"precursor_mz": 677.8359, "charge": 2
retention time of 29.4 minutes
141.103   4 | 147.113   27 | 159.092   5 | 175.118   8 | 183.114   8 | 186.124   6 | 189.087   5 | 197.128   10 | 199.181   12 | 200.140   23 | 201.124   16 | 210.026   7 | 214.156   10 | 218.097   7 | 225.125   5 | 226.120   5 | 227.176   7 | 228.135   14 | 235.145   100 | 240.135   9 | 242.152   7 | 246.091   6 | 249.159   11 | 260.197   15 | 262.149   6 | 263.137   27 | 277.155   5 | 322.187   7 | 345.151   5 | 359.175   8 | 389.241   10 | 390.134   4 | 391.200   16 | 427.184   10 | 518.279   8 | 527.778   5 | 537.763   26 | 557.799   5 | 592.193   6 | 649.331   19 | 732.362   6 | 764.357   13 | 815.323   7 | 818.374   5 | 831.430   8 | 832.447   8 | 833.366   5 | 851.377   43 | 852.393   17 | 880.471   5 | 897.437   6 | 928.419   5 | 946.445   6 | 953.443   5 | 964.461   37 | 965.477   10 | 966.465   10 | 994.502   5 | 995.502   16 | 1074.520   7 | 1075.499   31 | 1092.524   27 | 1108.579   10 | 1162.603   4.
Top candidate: YVQLSDMEELK (secure)
Mods: none; Matched intensity: 63%
Identified fragments:
m/z 147.113: y1
m/z 183.114: internal-LS-H2O
m/z 200.140: internal-VQ-CO
m/z 201.124: internal-LS
m/z 214.156: internal-QL-CO
m/z 228.135: internal-VQ
m/z 235.145: a2
m/z 242.152: internal-QL
m/z 260.197: y2
m/z 263.137: b2
m/z 389.241: y3
m/z 390.134: internal-MEE
m/z 391.200: b3
m/z 518.279: y4
m/z 537.763: y9-H2O++
m/z 649.331: y5
m/z 764.357: y6
m/z 833.366: y7-H2O
m/z 851.377: y7
m/z 946.445: y8-H2O
m/z 964.461: y8
m/z 1074.520: y9-H2O
m/z 1075.499: y9-NH3
m/z 1092.524: y9

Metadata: The sample: organism: Plasmodium falciparum; strain: NF54; extract: streptavidin pull-down of biotinylated proteins; method: nanoLC-MS/MS Orbitrap Exploris 480 DDA positive mode. Digested with trypsin. Fragmentation type: HCD.